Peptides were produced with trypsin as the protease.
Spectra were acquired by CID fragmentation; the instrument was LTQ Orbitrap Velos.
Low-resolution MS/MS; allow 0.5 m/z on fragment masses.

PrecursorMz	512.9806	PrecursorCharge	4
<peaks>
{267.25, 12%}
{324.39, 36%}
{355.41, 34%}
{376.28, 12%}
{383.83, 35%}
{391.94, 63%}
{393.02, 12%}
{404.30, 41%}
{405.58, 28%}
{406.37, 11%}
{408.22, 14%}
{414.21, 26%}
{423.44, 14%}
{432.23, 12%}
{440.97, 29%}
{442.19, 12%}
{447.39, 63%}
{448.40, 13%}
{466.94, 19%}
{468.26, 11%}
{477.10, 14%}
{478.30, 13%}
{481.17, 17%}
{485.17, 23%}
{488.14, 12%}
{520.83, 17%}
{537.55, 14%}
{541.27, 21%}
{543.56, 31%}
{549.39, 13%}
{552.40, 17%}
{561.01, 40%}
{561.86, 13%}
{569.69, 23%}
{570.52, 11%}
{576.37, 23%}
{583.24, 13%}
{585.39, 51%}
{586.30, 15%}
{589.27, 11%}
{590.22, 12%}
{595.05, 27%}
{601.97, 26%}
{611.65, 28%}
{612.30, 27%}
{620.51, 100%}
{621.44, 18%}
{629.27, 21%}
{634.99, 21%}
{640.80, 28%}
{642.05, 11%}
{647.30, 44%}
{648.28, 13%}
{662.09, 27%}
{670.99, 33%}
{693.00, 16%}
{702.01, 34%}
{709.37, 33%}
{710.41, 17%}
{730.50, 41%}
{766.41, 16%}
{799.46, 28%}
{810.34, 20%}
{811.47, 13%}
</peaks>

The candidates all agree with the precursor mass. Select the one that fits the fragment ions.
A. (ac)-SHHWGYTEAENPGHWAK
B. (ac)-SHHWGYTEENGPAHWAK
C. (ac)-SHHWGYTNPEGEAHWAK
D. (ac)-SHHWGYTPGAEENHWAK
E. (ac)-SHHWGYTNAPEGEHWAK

The answer is (ac)-SHHWGYTEENGPAHWAK, option B. The counts of b and y ions that match are 20 for A, 30 for B, 21 for C, 22 for D and 21 for E.

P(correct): 99%
Peak labels:
- 404.30: y3
- 541.27: y4
- 612.30: y5
- 709.37: y6
- 355.41: y6 2+
- 766.41: y7
- 383.83: y7 2+
- 440.97: y8 2+
- 620.51: y11 2+
- 702.01: y12 2+
- 730.50: y13 2+
- 590.22: b4
- 647.30: b5
- 324.39: b5 2+
- 810.34: b6
- 520.83: b8 2+
- 585.39: b9 2+
- 670.99: b11 2+
- 648.28: b5 isotope
- 710.41: y6 isotope
- 811.47: b6 isotope